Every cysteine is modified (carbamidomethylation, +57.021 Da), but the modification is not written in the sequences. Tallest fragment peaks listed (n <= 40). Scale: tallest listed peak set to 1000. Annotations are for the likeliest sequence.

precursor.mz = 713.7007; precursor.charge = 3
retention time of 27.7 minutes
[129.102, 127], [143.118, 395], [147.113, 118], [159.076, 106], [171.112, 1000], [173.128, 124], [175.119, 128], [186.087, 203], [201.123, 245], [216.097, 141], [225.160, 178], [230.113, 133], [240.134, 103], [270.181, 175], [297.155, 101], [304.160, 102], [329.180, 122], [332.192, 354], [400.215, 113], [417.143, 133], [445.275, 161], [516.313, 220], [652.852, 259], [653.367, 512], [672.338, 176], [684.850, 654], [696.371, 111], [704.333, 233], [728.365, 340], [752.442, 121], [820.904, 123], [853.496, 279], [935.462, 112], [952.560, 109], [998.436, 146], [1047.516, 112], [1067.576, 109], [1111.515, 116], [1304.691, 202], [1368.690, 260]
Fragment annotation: 147.113 (y(1) +K), 332.192 (y(3) +GQ), 445.275 (y(4) +I), 516.313 (y(5) +A), 653.367 (y(6) +H), 752.442 (y(7) +V), 853.496 (y(8) +T), 952.560 (y(9) +V), 1067.576 (y(10) +D), 1368.690 (y(13) +PGM[Oxidation]), 684.850 (y(13)^2+), 728.365 (y(14)^2+ +S), 820.904 (y(16)^2+ +GQ), 935.462 (y(19)^2+ +TGA), 171.112 (b(2) +VA), 270.181 (b(3) +V), 129.102 (y(1)-H2O), 1304.691 (y(13)-CH4SO), 652.852 (y(13)-CH4SO^2+), 696.371 (y(14)-CH4SO^2+), 143.118 (a(2)), 159.076 (internal-TG), 173.128 (internal-VT-CO), 186.087 (internal-GQ), 201.123 (internal-VT), 216.097 (internal-QS), 230.113 (internal-TGA), 329.180 (internal-AVTG), 417.143 (internal-PGM[Oxidation]D)
Match: VAVTGAGQSPGM[Oxidation]DVTVHAIGQK
Conf.: 99%
Other possibilities: none close
Modifications: oxidation on M12
Chemical formula: C90H151N27O31S
Precursor mass error: +0.6 ppm
Share of listed intensity explained: 82%
Residues the ladder does not order: V1-A2, T4-A6, G7-Q8, P10-M12, G20-Q21

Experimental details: Digested with trypsin. MS instrument: Q Exactive | fragmentation: HCD.